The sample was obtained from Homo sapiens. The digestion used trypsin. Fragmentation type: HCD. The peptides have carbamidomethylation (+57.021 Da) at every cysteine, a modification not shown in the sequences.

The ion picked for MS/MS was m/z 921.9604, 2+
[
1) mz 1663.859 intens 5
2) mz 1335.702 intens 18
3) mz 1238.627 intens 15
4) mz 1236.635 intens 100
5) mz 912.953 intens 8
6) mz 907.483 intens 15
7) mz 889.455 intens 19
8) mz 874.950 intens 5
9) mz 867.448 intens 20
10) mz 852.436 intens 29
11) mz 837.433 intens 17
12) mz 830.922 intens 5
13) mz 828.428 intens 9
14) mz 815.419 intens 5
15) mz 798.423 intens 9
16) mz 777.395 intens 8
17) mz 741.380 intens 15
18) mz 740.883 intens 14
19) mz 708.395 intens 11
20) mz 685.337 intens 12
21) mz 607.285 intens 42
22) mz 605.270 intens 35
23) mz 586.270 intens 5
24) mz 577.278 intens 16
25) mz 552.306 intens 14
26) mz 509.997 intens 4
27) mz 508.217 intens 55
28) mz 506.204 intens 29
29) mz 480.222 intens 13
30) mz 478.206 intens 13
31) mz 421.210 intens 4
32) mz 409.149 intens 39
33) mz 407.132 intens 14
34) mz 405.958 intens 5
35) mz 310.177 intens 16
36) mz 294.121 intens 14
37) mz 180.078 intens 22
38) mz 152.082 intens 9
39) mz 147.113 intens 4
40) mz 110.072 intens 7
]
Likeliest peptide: [+42.0106]-HNDVVPTMAQGVIEYK (prob. 50%); alternatively [+42.0106]-HNDVVPTMAQGVLEYK (prob. 50%)
Fragment ions, taking the likeliest candidate: 110.072 is immonium H, 147.113 is y1, 152.082 is a1, 180.078 is b1, 294.121 is b2, 310.177 is y2, 409.149 is b3, 421.210 is y3-H2O, 480.222 is a4, 508.217 is b4, 552.306 is y4, 586.270 is int PTMAQG, 607.285 is b5, 708.395 is y6, 912.953 is precursor-H2O(2+), 1236.635 is y11, 1335.702 is y12